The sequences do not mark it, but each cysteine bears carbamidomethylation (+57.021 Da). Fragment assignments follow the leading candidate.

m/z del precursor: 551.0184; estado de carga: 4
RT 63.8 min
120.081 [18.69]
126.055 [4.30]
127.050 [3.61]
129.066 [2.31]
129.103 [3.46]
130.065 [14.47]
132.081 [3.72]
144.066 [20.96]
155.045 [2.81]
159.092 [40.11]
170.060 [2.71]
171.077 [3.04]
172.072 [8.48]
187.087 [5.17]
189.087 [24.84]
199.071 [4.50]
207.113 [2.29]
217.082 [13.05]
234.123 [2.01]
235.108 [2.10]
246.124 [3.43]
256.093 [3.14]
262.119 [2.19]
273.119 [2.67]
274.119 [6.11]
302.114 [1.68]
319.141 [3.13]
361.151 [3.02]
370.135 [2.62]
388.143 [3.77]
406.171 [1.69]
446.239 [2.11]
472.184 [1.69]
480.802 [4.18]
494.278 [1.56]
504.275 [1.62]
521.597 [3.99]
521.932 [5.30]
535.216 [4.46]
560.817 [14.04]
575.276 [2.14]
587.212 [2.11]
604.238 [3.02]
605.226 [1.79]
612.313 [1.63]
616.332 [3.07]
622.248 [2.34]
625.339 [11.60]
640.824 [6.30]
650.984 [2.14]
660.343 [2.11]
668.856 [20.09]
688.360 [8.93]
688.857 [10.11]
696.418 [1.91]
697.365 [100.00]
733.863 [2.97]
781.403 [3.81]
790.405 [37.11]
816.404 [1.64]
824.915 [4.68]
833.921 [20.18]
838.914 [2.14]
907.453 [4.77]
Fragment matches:
120.08	imm. F
159.09	imm. W
172.07	GN internal
189.09	a2
199.07	b2-H2O
207.11	FS-CO internal
217.08	b2
234.12	NF-CO internal
235.11	FS internal
246.12	SW-CO internal
256.09	b3-H2O
262.12	NF internal
273.12	TGN internal
274.12	SW internal
319.14	GNF internal
370.14	b4-H2O
388.14	b4
406.17	GNFS internal
446.24	y11+++
480.80	y8++
535.22	b5
560.82	y9++
604.24	b6-H2O
605.23	b6-NH3
616.33	y10-H2O++
622.25	b6
625.34	y10++
660.34	y11-NH3++
668.86	y11++
688.36	y12-H2O++
688.86	y12-NH3++
697.37	y12++
781.40	y13-H2O++
790.41	y13++
824.92	y14-H2O++
833.92	y14++
907.45	y15++
Match: DTGNFSWGSECSTRKSRII
Probability: 99%
Monoisotopic mass: 2200.0331 Da | Precursor mass error: +5.2 ppm | Matched intensity: 79% | Neutral mass: 2200.044 Da | Residues the ladder does not order: D1-T2, G3-N4, S12-I19

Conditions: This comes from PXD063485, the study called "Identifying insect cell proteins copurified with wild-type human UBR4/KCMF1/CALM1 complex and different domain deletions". The sample under study is from Trichoplusia ni. Recorded for this sample: strain: High Five cells; material: purified recombinant human UBR4/KCMF1/CALM1 complex with copurified insect proteins; extract: HisTrap affinity and size-exclusion purification. The digestion used Asp-N. Peptides were fragmented with HCD and the spectra were recorded on Orbitrap Exploris 480.